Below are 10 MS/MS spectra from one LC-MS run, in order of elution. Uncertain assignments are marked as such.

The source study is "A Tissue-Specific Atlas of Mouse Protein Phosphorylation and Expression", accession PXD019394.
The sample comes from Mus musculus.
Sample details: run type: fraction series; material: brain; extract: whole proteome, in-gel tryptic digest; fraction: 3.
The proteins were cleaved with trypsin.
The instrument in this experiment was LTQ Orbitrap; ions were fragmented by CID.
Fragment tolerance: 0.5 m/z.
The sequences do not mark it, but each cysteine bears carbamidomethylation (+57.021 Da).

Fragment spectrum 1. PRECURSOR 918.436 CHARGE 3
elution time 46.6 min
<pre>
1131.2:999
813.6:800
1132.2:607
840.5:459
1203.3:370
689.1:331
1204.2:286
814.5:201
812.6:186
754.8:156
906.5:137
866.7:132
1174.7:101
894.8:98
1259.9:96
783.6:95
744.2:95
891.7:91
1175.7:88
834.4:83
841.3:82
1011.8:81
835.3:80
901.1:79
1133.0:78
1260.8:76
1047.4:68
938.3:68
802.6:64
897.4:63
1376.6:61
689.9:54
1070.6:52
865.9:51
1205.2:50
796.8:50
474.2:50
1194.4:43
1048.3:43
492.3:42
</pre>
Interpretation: SFLGSPAAM(+15.99)SPADQPPSTQ(+0.98)PLAEGSHR
P(correct): 35%
Lower-ranked matches: SFLGSPAAM(+15.99)SPADQ(+0.98)PPSTQPLAEGSHR (prob. 30%); SFLGSPAAM(+15.99)SPADQPPSTQPLAEGSHR isolated at M+1 (prob. 20%); something else (prob. 15%)
Taxon: Mus musculus
Annotation (first sequence):
* 866.7 = y8+
* 894.8 = y17++
* 938.3 = y18++
* 1011.8 = y19++
* 1047.4 = y20++
* 1131.2 = y22++
* 754.8 = y22+++
* 1203.3 = y24++
* 1259.9 = y25++
* 840.5 = y25+++
* 492.3 = b5+
* 1376.6 = b14+
* 689.1 = b14++
* 474.2 = b5-H2O+

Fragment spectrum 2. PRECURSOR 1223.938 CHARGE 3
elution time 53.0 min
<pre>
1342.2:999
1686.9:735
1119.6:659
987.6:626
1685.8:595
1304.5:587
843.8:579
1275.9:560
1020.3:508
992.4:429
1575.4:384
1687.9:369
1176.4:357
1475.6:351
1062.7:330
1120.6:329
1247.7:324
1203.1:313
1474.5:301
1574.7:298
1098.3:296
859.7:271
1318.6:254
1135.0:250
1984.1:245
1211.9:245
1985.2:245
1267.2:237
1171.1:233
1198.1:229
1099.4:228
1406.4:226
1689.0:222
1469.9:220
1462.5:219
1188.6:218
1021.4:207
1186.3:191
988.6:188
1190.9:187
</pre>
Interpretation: HGAPSAPGALQPLTSSSAGPAQPGN(+0.98)VAGAGPGPTEGFTEK
P(correct): 35%
Lower-ranked matches: HGAPSAPGALQPLTSSSAGPAQPGNVAGAGPGPTEGFTEK isolated at M+1 (prob. 35%); HGAPSAPGALQPLTSSSAGPAQ(+0.98)PGNVAGAGPGPTEGFTEK (prob. 15%); something else (prob. 15%)
Taxon: Mus musculus
Annotation (first sequence):
* 1062.7 = y10+
* 1119.6 = y11+
* 1247.7 = y13+
* 1318.6 = y14+
* 1686.9 = y18+
* 1020.3 = y22++
* 1342.2 = y29++
* 1406.4 = y30++
* 1575.4 = y34++
* 859.7 = b10+
* 987.6 = b11+
* 1984.1 = b22+
* 1304.5 = b30++
* 1267.2 = b29-H2O++
* 992.4 = y21++ or b22++
* 988.6 = b11+ iso1
* 1120.6 = y11+ iso1
* 1985.2 = b22+ iso1

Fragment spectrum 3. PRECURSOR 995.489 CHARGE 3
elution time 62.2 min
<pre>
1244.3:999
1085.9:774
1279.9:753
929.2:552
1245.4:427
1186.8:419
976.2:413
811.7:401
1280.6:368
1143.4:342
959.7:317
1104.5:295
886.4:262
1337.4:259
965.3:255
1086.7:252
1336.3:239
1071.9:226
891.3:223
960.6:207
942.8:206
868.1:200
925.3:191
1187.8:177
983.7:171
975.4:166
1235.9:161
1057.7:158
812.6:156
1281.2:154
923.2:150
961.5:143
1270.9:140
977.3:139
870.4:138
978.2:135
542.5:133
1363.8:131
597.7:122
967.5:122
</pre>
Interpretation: SLLLADSN(+0.98)GYTNLPDVVQPSHSPTENSK
P(correct): 40%
Lower-ranked matches: SLLLADSNGYTN(+0.98)LPDVVQPSHSPTENSK (prob. 30%); something else (prob. 30%)
The peaks do not settle the modification site.
Annotation (first sequence):
* 542.5 = y10++
* 811.7 = y15++
* 868.1 = y16++
* 925.3 = y17++
* 975.4 = y18++
* 1085.9 = y20++
* 1143.4 = y21++
* 1186.8 = y22++
* 1244.3 = y23++
* 1279.9 = y24++
* 1336.3 = y25++
* 891.3 = y25+++
* 929.2 = y26+++
* 1363.8 = b13+
* 942.8 = b18-H2O++

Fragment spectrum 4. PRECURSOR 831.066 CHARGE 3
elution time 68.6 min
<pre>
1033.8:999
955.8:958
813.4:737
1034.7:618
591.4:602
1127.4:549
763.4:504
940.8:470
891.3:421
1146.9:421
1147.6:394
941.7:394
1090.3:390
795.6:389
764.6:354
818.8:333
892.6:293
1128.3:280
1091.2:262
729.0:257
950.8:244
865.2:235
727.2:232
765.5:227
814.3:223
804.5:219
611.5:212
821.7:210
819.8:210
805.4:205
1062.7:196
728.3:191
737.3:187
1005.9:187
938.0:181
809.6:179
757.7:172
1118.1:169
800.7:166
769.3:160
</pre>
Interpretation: VVLLWVNNHFN(+0.98)DFEGDPAM(+15.99)TR
P(correct): 40%
Lower-ranked matches: VVLLWVN(+0.98)NHFNDFEGDPAM(+15.99)TR (prob. 30%); VVLLWVNN(+0.98)HFNDFEGDPAM(+15.99)TR (prob. 25%)
The peaks do not settle the modification site.
Taxon: Mus musculus
Annotation (first sequence):
* 591.4 = y5+
* 763.4 = y7+
* 892.6 = y8+
* 891.3 = y15++
* 940.8 = y16++
* 1033.8 = y17++
* 1090.3 = y18++
* 1146.9 = y19++
* 611.5 = b5+
* 727.2 = b12++
* 800.7 = b13++
* 865.2 = b14++

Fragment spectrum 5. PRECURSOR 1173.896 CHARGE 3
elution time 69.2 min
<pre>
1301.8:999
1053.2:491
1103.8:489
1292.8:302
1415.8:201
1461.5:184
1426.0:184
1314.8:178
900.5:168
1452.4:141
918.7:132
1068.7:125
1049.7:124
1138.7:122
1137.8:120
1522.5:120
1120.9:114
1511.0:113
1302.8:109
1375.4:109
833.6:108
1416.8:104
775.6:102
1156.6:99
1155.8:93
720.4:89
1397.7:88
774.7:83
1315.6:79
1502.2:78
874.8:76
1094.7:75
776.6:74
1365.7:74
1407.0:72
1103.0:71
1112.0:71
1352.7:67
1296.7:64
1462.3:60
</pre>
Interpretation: VTEAVVATM(+15.99)PEGLTPDLVQEACE(+14.02)SELNEATGTK
P(correct): 25%
Lower-ranked matches: VTEAVVATM(+15.99)PEGLTPD(+14.02)LVQEACESELNEATGTK (prob. 5%); something else (prob. 70%)
The peaks do not settle the modification site.
Annotation (first sequence):
* 720.4 = y7+
* 833.6 = y8+
* 1049.7 = y10+
* 1352.7 = y12+
* 1053.2 = y19++
* 1103.8 = y20++
* 1301.8 = y24++
* 1375.4 = y25++
* 1426.0 = y26++
* 1461.5 = y27++
* 1511.0 = y28++
* 918.7 = b9+
* 1314.8 = b13+
* 1415.8 = b14+
* 1522.5 = b28++
* 1094.7 = y20-H2O++
* 1292.8 = y24-H2O++
* 1452.4 = y27-H2O++
* 900.5 = b9-H2O+
* 1296.7 = b13-H2O+
* 1155.8 = b22-H2O++
* 1315.6 = b13+ iso1
* 1416.8 = b14+ iso1

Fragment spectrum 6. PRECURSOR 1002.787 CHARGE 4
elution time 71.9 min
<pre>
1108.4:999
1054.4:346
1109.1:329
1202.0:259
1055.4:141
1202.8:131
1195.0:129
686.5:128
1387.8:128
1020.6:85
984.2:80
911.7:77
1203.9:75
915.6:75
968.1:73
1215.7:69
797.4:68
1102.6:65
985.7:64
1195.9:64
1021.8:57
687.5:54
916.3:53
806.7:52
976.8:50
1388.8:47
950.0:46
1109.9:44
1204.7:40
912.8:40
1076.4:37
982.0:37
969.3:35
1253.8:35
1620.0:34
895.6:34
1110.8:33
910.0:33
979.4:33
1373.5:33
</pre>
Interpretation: SFAVPAIPPPGPPLYDPALPSTPLLSQQALN(+0.98)HHIHSVK
P(correct): 25%
Lower-ranked matches: SFAVPAIPPPGPPLYDPALPSTPLLSQQ(+0.98)ALNHHIHSVK (prob. 10%); SFAVPAIPPPGPPLYDPALPSTPLLSQ(+0.98)QALNHHIHSVK (prob. 10%); something else (prob. 55%)
The peaks do not settle the modification site.
Annotation (first sequence):
* 1054.4 = y19++
* 1195.0 = y22++
* 1108.4 = y31+++
* 1202.0 = y34+++
* 686.5 = b7+
* 1620.0 = b16+
* 687.5 = b7+ iso1

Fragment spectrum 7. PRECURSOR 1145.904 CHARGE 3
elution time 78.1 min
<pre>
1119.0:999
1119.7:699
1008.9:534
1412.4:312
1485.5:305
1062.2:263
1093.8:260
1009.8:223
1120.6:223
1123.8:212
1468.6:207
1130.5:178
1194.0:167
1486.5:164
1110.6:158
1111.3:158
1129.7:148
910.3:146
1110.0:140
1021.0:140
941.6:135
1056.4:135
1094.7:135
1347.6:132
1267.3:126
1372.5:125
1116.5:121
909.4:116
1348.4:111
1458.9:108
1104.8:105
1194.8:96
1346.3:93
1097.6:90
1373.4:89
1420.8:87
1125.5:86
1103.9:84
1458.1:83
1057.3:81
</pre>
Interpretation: GDTLLLECFAEGLPTPHIQ(+0.98)WSKPGSELPEGR
P(correct): 40%
Lower-ranked matches: something else (prob. 60%)
Annotation:
* 941.6 = y9+
* 910.3 = y16++
* 1008.9 = y18++
* 1194.0 = y22++
* 1347.6 = y24++
* 1412.4 = y25++

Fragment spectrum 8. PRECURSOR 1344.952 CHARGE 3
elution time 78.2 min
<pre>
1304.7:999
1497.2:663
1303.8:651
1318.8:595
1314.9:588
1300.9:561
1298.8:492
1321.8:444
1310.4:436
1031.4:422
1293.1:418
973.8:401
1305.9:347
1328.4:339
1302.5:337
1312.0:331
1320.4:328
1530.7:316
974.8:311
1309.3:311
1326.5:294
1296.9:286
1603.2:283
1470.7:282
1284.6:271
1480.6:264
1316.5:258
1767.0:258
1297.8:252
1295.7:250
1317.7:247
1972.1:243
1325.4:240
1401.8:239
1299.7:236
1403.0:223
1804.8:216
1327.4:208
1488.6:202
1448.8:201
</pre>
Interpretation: DLATVNTNPFDEPDVTELN(+0.98)PFGDPDSEEPITETTSPK
P(correct): 50%
Lower-ranked matches: DLATVNTNPFDEPDVTELNPFGDPDSEEPITETTSPK isolated at M+1 (prob. 15%); something else (prob. 35%)
The extra dalton could be deamidation or an isotope peak.
Annotation (first sequence):
* 1318.8 = y12+
* 1031.4 = y19++
* 1310.4 = y24++
* 1480.6 = y27++
* 1603.2 = y29++
* 1972.1 = b18+
* 1300.9 = b24++
* 1401.8 = b26++
* 973.8 = y9+ or y18++
* 1530.7 = y14+ or b28++

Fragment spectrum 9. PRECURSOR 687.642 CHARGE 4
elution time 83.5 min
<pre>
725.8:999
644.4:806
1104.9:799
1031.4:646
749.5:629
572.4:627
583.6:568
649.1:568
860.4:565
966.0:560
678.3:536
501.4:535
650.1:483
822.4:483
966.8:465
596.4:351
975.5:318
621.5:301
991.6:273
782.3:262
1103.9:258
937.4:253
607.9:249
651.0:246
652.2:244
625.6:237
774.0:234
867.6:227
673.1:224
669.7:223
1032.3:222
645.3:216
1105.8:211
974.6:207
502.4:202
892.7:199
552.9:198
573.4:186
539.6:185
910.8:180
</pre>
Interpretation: KWLEQVAATGVLLHWQ(+0.98)SLLAPASVK isolated at M+1
P(correct): 55%
Lower-ranked matches: KWLEQVAATGVLLHWQSLLAPASVK isolated at M+2 (prob. 30%); something else (prob. 15%)
The extra dalton could be deamidation or an isotope peak.
Taxon: Mus musculus
Annotation (first sequence):
* 501.4 = y5+
* 572.4 = y6+
* 669.7 = y12++
* 782.3 = y14++
* 860.4 = y16++
* 910.8 = y17++
* 607.9 = y17+++
* 649.1 = b12++
* 621.5 = b16+++
* 975.5 = b17++
* 749.5 = b20+++
* 725.8 = y13++ or b19+++
* 1031.4 = y20++ or b18++
* 502.4 = y5+ iso1
* 573.4 = y6+ iso1

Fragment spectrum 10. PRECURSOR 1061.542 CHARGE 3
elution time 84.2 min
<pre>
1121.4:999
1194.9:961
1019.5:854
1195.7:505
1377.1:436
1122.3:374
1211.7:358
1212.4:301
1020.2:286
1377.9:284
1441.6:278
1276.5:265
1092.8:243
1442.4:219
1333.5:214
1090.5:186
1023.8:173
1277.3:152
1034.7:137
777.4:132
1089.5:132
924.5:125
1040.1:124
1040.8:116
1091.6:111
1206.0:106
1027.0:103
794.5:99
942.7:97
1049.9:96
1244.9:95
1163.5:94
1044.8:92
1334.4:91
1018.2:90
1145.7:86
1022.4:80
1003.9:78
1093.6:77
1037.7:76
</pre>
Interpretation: NWESNYFGM(+15.99)PLQDLVTAEKPIPLFVEK isolated at M+1
P(correct): 75%
Lower-ranked matches: NWESNYFGM(+15.99)PLQ(+0.98)DLVTAEKPIPLFVEK (prob. 10%); something else (prob. 15%)
The extra dalton could be deamidation or an isotope peak.
Taxon: Mus musculus
Annotation (first sequence):
* 942.7 = y8+
* 1019.5 = y18++
* 1092.8 = y19++
* 1121.4 = y20++
* 1194.9 = y21++
* 1276.5 = y22++
* 1333.5 = y23++
* 1377.1 = y24++
* 1441.6 = y25++
* 794.5 = b6+
* 924.5 = y8-H2O+ or b7-NH3+